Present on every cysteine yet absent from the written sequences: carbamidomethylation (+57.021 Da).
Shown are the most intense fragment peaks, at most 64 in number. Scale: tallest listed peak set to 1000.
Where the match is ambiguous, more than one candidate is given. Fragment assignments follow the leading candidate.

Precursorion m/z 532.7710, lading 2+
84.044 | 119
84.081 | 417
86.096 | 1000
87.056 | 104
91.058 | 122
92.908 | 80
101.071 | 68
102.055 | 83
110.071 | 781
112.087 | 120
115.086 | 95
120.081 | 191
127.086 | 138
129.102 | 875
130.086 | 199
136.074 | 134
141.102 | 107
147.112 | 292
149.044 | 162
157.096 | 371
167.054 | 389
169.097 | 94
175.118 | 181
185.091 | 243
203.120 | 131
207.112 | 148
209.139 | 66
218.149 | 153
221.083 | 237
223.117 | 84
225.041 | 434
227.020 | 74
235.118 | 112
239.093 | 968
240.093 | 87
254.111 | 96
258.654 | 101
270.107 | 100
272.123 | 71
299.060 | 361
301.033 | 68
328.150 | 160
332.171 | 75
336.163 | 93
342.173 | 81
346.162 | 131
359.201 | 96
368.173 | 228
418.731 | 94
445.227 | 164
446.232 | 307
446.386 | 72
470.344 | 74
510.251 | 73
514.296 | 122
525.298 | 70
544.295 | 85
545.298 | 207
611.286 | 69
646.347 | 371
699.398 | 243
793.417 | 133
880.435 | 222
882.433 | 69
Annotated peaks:
175.12 → y1 +R
359.20 → y3 +PS
446.23 → y4 +S
545.30 → y5 +V
646.35 → y6 +T
793.42 → y7 +F
880.44 → y8 +S
185.09 → b2 +SP
272.12 → b3 +S
342.17 → y3-NH3
254.11 → b3-H2O
157.10 → a2
112.09 → imm. R-NH3
120.08 → imm. F
Best match: SPSFTVSPSR
Certainty: 0.99
Modifications: none
Chemical formula: C46H73N13O16
Mass error: -2.2 ppm
Explained intensity: 21%
Bond coverage: 7 of 9
Protein match: DNA primase (dnaG, A0A0K2G8I1)
Taxon: Nitrospira moscoviensis
Neutral mass: 1063.527 Da
Stretches of unproven order: S1-P2, P8-S9

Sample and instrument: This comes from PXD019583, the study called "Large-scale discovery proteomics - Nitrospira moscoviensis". The biological source of the sample is Nitrospira moscoviensis. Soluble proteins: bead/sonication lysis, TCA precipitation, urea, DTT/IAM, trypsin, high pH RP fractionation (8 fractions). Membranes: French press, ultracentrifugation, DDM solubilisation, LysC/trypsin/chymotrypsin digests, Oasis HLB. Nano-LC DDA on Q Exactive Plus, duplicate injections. The sample: run type: fraction series; strain: M-1; genome: NZ_CP011801.1; material: cells; medium: NOB mineral salts medium with nitrite; setting: membrane bioreactor, steady state; extract: soluble protein fraction, high pH reversed-phase fractionated; fraction: high pH fraction 4. Proteolysis: trypsin.